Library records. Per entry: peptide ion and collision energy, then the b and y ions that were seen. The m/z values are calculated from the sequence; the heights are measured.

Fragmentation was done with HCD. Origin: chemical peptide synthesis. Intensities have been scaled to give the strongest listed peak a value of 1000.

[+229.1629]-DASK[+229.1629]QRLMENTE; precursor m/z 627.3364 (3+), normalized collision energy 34
> MZ=148.06|INT=591 = y1
> MZ=249.11|INT=505 = y2
> MZ=345.20|INT=1000 = b1
> MZ=363.15|INT=65 = y3
> MZ=416.23|INT=108 = b2
> MZ=430.77|INT=387 = b4 2+
> MZ=494.80|INT=215 = b5 2+
> MZ=572.85|INT=140 = b6 2+
> MZ=629.39|INT=75 = b7 2+
> MZ=689.37|INT=65 = y9 2+
> MZ=694.91|INT=118 = b8 2+
> MZ=732.89|INT=108 = y10 2+
> MZ=759.43|INT=280 = b9 2+
> MZ=768.41|INT=774 = y11 2+
> MZ=816.45|INT=409 = b10 2+
> MZ=892.42|INT=97 = y7
> MZ=1020.48|INT=65 = y8

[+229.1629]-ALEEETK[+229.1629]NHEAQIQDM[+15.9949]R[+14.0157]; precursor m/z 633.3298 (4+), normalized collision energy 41
> MZ=189.13|INT=170 = y1
> MZ=301.21|INT=160 = b1
> MZ=336.17|INT=220 = y2
> MZ=414.29|INT=180 = b2
> MZ=451.20|INT=50 = y3
> MZ=504.28|INT=250 = b9 3+
> MZ=543.33|INT=270 = b3
> MZ=547.29|INT=350 = b10 3+
> MZ=570.97|INT=200 = b11 3+
> MZ=579.26|INT=90 = y4
> MZ=613.66|INT=130 = b12 3+
> MZ=630.37|INT=450 = b7 2+
> MZ=672.38|INT=220 = b4
> MZ=687.39|INT=1000 = b8 2+
> MZ=692.34|INT=60 = y5
> MZ=755.92|INT=100 = b9 2+
> MZ=801.42|INT=130 = b5
> MZ=820.44|INT=90 = b10 2+
> MZ=855.96|INT=30 = b11 2+
> MZ=891.44|INT=50 = y7
> MZ=902.47|INT=40 = b6
> MZ=919.99|INT=20 = b12 2+
> MZ=1020.48|INT=10 = y8

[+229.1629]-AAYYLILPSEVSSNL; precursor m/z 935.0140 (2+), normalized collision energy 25
> MZ=246.14|INT=60 = y2
> MZ=333.18|INT=30 = y3
> MZ=372.24|INT=10 = b2
> MZ=420.21|INT=50 = y4
> MZ=535.31|INT=40 = b3
> MZ=698.37|INT=70 = b4
> MZ=811.46|INT=210 = b5
> MZ=832.40|INT=310 = y8
> MZ=924.54|INT=610 = b6
> MZ=945.49|INT=140 = y9
> MZ=1037.62|INT=1000 = b7
> MZ=1221.71|INT=20 = b9
> MZ=1350.75|INT=40 = b10
> MZ=1449.82|INT=50 = b11
> MZ=1536.85|INT=20 = b12

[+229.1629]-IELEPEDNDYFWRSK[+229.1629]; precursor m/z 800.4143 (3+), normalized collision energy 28
> MZ=310.21|INT=10 = y3 2+
> MZ=343.25|INT=150 = b1
> MZ=376.28|INT=80 = y1
> MZ=403.25|INT=10 = y4 2+
> MZ=463.31|INT=110 = y2
> MZ=472.30|INT=170 = b2
> MZ=476.78|INT=30 = y5 2+
> MZ=558.31|INT=1000 = y6 2+
> MZ=585.38|INT=90 = b3
> MZ=615.83|INT=20 = y7 2+
> MZ=672.85|INT=540 = y8 2+
> MZ=714.42|INT=410 = b4
> MZ=730.36|INT=130 = y9 2+
> MZ=843.41|INT=440 = y11 2+
> MZ=907.93|INT=70 = y12 2+
> MZ=940.52|INT=40 = b6
> MZ=964.47|INT=100 = y13 2+
> MZ=968.97|INT=20 = b13 2+
> MZ=1028.99|INT=120 = y14 2+
> MZ=1055.55|INT=120 = b7
> MZ=1115.62|INT=10 = y6
> MZ=1284.62|INT=100 = b9

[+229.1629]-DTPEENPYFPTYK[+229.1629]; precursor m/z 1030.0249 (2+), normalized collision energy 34
> MZ=345.20|INT=300 = b1
> MZ=376.28|INT=270 = y1
> MZ=446.24|INT=360 = b2
> MZ=539.34|INT=170 = y2
> MZ=640.39|INT=40 = y3
> MZ=672.34|INT=150 = b4
> MZ=737.44|INT=1000 = y4
> MZ=801.38|INT=250 = b5
> MZ=884.51|INT=240 = y5
> MZ=915.43|INT=450 = b6
> MZ=1012.48|INT=70 = b7
> MZ=1047.57|INT=50 = y6
> MZ=1144.62|INT=290 = y7
> MZ=1175.54|INT=160 = b8
> MZ=1258.67|INT=60 = y8
> MZ=1322.61|INT=170 = b9
> MZ=1387.71|INT=30 = y9
> MZ=1613.80|INT=30 = y11

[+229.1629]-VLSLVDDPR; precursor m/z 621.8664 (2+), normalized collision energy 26
> MZ=175.12|INT=10 = y1
> MZ=272.17|INT=1000 = y2
> MZ=329.24|INT=20 = b1
> MZ=387.20|INT=10 = y3
> MZ=442.32|INT=20 = b2
> MZ=529.35|INT=10 = b3
> MZ=642.44|INT=20 = b4
> MZ=741.51|INT=20 = b5
> MZ=856.53|INT=40 = b6
> MZ=971.56|INT=660 = b7

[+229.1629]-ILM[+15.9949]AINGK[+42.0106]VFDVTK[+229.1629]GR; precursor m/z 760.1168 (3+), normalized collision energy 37
> MZ=175.12|INT=80 = y1
> MZ=232.14|INT=30 = y2
> MZ=343.25|INT=450 = b1
> MZ=345.73|INT=50 = y4 2+
> MZ=395.26|INT=1000 = y5 2+
> MZ=452.77|INT=90 = y6 2+
> MZ=456.34|INT=240 = b2
> MZ=526.31|INT=70 = y7 2+
> MZ=575.84|INT=70 = y8 2+
> MZ=603.37|INT=90 = b3
> MZ=674.41|INT=130 = b4
> MZ=689.41|INT=100 = y10 2+
> MZ=690.45|INT=110 = y4
> MZ=746.43|INT=160 = y11 2+
> MZ=787.49|INT=90 = b5
> MZ=789.51|INT=220 = y5
> MZ=802.97|INT=110 = y12 2+
> MZ=838.49|INT=240 = y13 2+
> MZ=904.54|INT=140 = y6
> MZ=1051.61|INT=350 = y7
> MZ=1052.62|INT=150 = b15 2+
> MZ=1128.66|INT=60 = b8
> MZ=1150.68|INT=170 = y8
> MZ=1377.81|INT=70 = y10
> MZ=1491.85|INT=90 = y11

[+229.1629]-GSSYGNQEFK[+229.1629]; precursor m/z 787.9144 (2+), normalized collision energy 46
> MZ=287.19|INT=620 = b1
> MZ=374.22|INT=790 = b2
> MZ=376.28|INT=770 = y1
> MZ=461.26|INT=1000 = b3
> MZ=476.26|INT=30 = y6 2+
> MZ=523.34|INT=560 = y2
> MZ=624.32|INT=440 = b4
> MZ=652.39|INT=210 = y3
> MZ=681.34|INT=440 = b5
> MZ=780.45|INT=90 = y4
> MZ=795.38|INT=650 = b6
> MZ=894.49|INT=50 = y5
> MZ=923.44|INT=250 = b7
> MZ=951.51|INT=90 = y6
> MZ=1052.48|INT=120 = b8